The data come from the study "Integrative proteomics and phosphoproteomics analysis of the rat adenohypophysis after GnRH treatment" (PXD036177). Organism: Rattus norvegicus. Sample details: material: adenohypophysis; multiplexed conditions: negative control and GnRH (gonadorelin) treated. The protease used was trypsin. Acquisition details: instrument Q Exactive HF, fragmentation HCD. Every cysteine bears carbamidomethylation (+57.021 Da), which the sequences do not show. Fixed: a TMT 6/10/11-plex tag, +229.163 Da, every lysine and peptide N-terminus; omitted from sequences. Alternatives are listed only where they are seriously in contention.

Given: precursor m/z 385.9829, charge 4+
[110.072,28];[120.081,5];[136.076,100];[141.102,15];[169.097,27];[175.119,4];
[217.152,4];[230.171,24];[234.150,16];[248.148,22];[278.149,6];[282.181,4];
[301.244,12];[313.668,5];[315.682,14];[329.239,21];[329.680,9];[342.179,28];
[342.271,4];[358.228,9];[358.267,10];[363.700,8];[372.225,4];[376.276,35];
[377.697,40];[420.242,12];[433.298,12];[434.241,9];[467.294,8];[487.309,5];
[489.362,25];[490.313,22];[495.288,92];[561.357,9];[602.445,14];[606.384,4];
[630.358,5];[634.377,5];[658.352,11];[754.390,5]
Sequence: MGHAGAIIAGGK
ID confidence: 99%
Also possible: none in contention
Error: +4.1 ppm; Explained intensity: 31%; Cleavages seen: 8 of 11; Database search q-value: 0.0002; Organism: Rattus norvegicus; Precursor neutral mass: 1539.902 Da; Order taken from the database: M1-H3, A9-G10
Annotated peaks:
| m/z | ion |
|---|---|
| 377.697 | b6++ |
| 376.276 | y1 |
| 342.179 | b5++ |
| 110.072 | imm H |
| 230.171 | whole tag |
| 433.298 | y2 |
| 358.267 | y1-H2O |
| 434.241 | b7++ |
| 561.357 | y4 |
| 278.149 | b3++ |
| 313.668 | b4++ |
| 754.390 | b6 |
| 217.152 | y2++ |